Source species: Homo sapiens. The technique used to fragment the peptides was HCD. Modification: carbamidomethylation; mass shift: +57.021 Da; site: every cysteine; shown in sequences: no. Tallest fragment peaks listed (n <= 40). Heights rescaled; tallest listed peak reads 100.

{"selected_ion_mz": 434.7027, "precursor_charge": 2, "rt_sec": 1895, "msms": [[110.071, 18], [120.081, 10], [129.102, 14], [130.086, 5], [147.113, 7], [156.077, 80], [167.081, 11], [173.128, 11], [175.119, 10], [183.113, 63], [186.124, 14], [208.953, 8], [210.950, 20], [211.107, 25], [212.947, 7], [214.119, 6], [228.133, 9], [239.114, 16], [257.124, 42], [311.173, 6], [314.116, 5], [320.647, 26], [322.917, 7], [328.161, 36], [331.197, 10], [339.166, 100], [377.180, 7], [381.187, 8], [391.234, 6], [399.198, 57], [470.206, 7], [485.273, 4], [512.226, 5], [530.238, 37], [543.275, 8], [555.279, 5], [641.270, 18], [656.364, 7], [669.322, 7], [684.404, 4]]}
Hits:
- (-17.03)-QVQMAATH, probability 99%
Error: -0.0 ppm | Protein match: Transcription initiation factor IIB (GTF2B, Q00403) | Protein positions: 227-234 | Taxon: Homo sapiens | Measured neutral mass: 867.391 Da | Order not shown by the fragments: Q1-V2
What each peak is: 110.071: imm. H; 156.077: y1; 183.113: a2; 211.107: b2; 228.133: internal-VQ; 239.114: y2-18; 257.124: y2; 311.173: a3; 320.647: y6-18^2+; 328.161: y3; 339.166: b3; 381.187: y4-18; 399.198: y4; 470.206: b4; 512.226: y5-18; 530.238: y5; 641.270: y6-17